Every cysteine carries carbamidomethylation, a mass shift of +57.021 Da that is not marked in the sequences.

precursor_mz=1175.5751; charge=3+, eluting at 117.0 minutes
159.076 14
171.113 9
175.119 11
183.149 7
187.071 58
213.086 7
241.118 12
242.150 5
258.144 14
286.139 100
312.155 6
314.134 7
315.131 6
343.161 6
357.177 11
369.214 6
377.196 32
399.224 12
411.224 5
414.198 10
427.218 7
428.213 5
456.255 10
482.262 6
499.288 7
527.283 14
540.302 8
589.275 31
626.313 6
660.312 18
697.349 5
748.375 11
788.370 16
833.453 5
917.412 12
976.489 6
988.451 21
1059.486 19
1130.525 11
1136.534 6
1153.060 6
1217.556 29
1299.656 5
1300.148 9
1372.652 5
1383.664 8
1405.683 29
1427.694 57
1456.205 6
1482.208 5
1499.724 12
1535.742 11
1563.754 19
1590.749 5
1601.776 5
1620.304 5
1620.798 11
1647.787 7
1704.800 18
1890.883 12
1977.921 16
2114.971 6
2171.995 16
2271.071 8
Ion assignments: 286.139 -> b3, 187.071 -> b2, 1427.694 -> y14, 377.196 -> y3, 589.275 -> y5, 1405.683 -> y27(2+), 1217.556 -> y12, 988.451 -> y9, 1563.754 -> y31(2+), 1059.486 -> y10, 1704.800 -> y17, 660.312 -> y6, 1977.921 -> y19, 2171.995 -> y21, 788.370 -> y7, 258.144 -> a3, 159.076 -> a2, 527.283 -> b6, 399.224 -> b4, 917.412 -> y8, 1890.883 -> y18, 1499.724 -> y29(2+), 1620.798 -> y32(2+) M+1, 175.119 -> y1, 1130.525 -> y11, 357.177 -> ASTP internal, 171.113 -> AV internal, 540.302 -> PDTLI internal, 2271.071 -> y22, 1647.787 -> y16, 213.086 -> PD internal, 499.288 -> a6, 314.134 -> TPD internal, 427.218 -> PDTL internal, 1456.205 -> y28(2+), 369.214 -> PISA internal, 2114.971 -> y20, 343.161 -> AAAE internal, 1601.776 -> b33-NH3(2+), 242.150 -> LGA internal, 1590.749 -> y15, 697.349 -> b8-H2O, 1620.304 -> y32(2+)
Proposed peptide: DAVLGASTPDTLIVGHSWGGYPISAAAEQAPDAMR
Confidence: 99%
Modified residues: none | Formula: C154H238N42O51S | Precursor error: -0.2 ppm | Bond coverage: 25 of 34 | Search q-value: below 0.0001 | Residues the ladder does not order: D1-A2, G5-A6, P9-I13, P22-I23, P31-D32, A33-M34

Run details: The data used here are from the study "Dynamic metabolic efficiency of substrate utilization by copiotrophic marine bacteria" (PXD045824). The study covers Alteromonas macleodii and Ruegeria pomeroyi DSS-3. Recorded for this sample: strain: DSS-3; material: cells; medium: glucose + acetate. For digestion, trypsin was used. Recorded on Orbitrap Fusion.